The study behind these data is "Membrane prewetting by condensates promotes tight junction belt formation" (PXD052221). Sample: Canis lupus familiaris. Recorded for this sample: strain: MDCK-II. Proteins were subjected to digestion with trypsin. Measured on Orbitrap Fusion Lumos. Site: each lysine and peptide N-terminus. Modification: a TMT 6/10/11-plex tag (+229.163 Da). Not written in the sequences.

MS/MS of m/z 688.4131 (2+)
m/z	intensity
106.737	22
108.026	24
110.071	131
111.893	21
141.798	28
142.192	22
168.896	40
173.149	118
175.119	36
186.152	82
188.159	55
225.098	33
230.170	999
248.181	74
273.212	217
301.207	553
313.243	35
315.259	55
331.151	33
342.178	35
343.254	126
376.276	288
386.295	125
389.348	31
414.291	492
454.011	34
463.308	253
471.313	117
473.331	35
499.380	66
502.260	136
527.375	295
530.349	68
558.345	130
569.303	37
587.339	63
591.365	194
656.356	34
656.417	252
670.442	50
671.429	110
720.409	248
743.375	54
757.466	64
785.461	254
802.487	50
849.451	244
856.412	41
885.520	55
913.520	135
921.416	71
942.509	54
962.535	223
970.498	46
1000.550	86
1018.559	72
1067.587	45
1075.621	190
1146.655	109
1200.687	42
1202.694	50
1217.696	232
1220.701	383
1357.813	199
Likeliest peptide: ALLEEQSK (prob. 0.99)
Modifications: only the fixed ones; Elemental formula: C55[13C]8H108N12[15N]2O19; Theoretical neutral mass: 1374.8124 Da; Precursor error: -0.6 ppm; Cleavages seen: 7 of 7; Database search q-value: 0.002; Source protein: Actinin alpha 4 (ACTN4, A0A8C0N6D7); Protein positions: 636-643; Precursor neutral mass: 1374.812 Da; Specificity: one end was not made by the enzyme
Annotation: cleaved tag = 230.170, a1 = 273.212, b1 = 301.207, y1 = 376.276, a2 = 386.295, b2 = 414.291, y2 = 463.308, a3 = 499.380, b3 = 527.375, y3 = 591.365, b4 = 656.417, y4 = 720.409, a5 = 757.466, b5 = 785.461, y5 = 849.451, a6 = 885.520, b6 = 913.520, y6 = 962.535, b7 = 1000.550, y7 = 1075.621